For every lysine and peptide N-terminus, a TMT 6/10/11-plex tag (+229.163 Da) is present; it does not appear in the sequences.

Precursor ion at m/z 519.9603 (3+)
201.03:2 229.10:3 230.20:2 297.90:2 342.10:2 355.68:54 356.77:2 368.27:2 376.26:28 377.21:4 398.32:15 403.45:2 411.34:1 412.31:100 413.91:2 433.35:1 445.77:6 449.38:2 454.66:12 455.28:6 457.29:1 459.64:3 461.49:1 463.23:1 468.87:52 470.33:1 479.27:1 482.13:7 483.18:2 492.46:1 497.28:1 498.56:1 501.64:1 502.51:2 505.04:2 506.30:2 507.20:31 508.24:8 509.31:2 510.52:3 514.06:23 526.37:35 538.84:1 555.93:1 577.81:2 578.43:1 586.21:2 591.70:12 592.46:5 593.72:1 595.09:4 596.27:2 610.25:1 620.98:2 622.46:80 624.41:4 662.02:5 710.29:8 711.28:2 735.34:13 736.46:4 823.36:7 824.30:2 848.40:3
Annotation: 355.68 [b4^2], 368.27 [y4^2], 376.26 [y1], 377.21 [y1 M+1], 412.31 [b5^2], 459.64 [b6-H2O^2], 468.87 [b6^2], 482.13 [b2], 483.18 [b2 M+1], 507.20 [y2], 508.24 [y2 M+1], 514.06 [precursor-H2O^3], 526.37 [b7^2], 591.70 [b8^2], 622.46 [y3], 710.29 [b4], 711.28 [b4 M+1], 735.34 [y4], 736.46 [y4 M+1], 823.36 [b5], 824.30 [b5 M+1], 848.40 [y5]
Top hit: DHLDLLDMK [99%]
Modified residues: only the fixed ones
Molecular formula: C63[13C]8H118N14[15N]2O20S
Theoretical neutral mass: 1556.8638 Da
Precursor error: -3.0 ppm
Explained intensity: 81%
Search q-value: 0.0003
From protein: Reticulon-3 (RTN3, O95197)
Measured neutral mass: 1556.859 Da

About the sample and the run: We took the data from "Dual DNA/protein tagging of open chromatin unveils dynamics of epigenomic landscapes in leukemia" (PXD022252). Species sampled: Homo sapiens. Proteins were digested with trypsin. The measurements used LTQ Orbitrap as the mass spectrometer and CID for fragmentation. Low-resolution MS/MS; allow 0.5 m/z on fragment masses.